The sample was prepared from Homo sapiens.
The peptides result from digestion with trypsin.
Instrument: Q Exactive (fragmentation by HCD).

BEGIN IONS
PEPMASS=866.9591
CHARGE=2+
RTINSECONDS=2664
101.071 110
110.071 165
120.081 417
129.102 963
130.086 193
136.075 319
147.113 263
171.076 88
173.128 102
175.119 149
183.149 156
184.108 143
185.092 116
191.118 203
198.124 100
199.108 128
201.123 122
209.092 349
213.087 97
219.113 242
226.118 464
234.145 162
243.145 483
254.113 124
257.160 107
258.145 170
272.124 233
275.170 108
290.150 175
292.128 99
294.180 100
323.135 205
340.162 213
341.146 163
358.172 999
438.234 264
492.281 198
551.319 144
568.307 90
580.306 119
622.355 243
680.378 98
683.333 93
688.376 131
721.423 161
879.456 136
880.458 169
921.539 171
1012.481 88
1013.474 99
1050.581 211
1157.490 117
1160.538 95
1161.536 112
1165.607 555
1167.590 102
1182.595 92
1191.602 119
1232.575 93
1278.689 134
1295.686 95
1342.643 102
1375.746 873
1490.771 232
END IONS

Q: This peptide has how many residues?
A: A total of 15 residues.

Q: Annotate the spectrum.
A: 101.071 = Q immonium, 129.102 = y1-H2O, 130.086 = y1-NH3, 136.075 = Y immonium, 147.113 = y1, 173.128 = int(TV-CO), 185.092 = int(DP-CO), 201.123 = int(TV), 213.087 = int(DP), 226.118 = b2-NH3, 243.145 = b2, 257.160 = y2-H2O, 258.145 = y2-NH3, 275.170 = y2, 292.128 = int(YQ), 340.162 = b3-H2O, 341.146 = b3-NH3, 358.172 = b3, 438.234 = y3, 551.319 = y4, 568.307 = b5, 622.355 = y5, 683.333 = b6, 688.376 = y12 2+, 721.423 = y6, 921.539 = y8, 1050.581 = y9, 1165.607 = y10, 1182.595 = b11, 1278.689 = y11, 1295.686 = b12, 1375.746 = y12, 1490.771 = y13

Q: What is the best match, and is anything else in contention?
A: NKDPLN[Deamidated]ETVVALYQK (prob. 99%)

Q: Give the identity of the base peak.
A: Ion: b3. m/z: 358.172. Corresponds to the first 3 residues (NKD), charge 1+.